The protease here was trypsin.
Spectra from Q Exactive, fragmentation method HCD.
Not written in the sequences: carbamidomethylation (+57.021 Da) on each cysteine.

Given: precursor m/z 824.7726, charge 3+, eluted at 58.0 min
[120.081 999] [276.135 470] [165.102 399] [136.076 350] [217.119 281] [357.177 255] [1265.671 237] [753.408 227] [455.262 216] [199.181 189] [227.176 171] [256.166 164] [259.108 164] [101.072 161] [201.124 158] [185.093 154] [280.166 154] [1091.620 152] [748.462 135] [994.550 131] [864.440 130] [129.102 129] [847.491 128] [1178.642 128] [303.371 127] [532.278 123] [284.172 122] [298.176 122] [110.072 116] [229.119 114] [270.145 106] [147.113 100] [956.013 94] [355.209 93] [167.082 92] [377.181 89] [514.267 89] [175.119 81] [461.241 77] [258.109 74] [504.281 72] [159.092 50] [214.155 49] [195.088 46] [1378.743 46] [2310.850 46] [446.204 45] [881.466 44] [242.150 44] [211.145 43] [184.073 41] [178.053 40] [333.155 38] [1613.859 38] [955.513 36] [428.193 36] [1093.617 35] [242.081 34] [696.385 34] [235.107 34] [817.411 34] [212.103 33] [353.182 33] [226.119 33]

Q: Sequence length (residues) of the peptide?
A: 23 amino acid residues.

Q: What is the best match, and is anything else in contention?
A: FQTSVPSIYAIGDVIQGPMLAHK (confidence 99%)

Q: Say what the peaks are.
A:
| m/z | ion |
|---|---|
| 147.113 | y1+ |
| 284.172 | y2+ |
| 355.209 | y3+ |
| 696.385 | y6+ |
| 753.408 | y7+ |
| 881.466 | y8+ |
| 994.550 | y9+ |
| 1093.617 | y10+ |
| 1265.671 | y12+ |
| 1378.743 | y13+ |
| 955.513 | y18++ |
| 276.135 | b2+ |
| 377.181 | b3+ |
| 129.102 | y1-H2O+ |
| 864.440 | y8-NH3+ |
| 259.108 | b2-NH3+ |
| 446.204 | b4-H2O+ |
| 167.082 | int PS-H2O |
| 185.093 | int PS |
| 201.124 | int SI |
| 214.155 | int IQ-CO |
| 235.107 | int YA |
| 242.150 | int IQ |
| 280.166 | int PSI-H2O |
| 298.176 | int PSI |
| 357.177 | int AIGD |
| 461.241 | int PSIY |
| 532.278 | int PSIYA |
| 101.072 | immonium Q |
| 110.072 | immonium H |
| 120.081 | immonium F |
| 136.076 | immonium Y |

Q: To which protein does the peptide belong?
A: Dihydrolipoyl dehydrogenase (A0A1I8I917), residues 378 to 400 (shared; other genes: 4).

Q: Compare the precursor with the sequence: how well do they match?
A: The calculated value is m/z 824.7700, and the resulting error is +3.1 ppm.

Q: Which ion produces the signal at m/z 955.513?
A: The ion y18++ gives the peak at m/z 955.513; it corresponds to the last 18 residues (PSIYAIGDVIQGPMLAHK), charge 2+.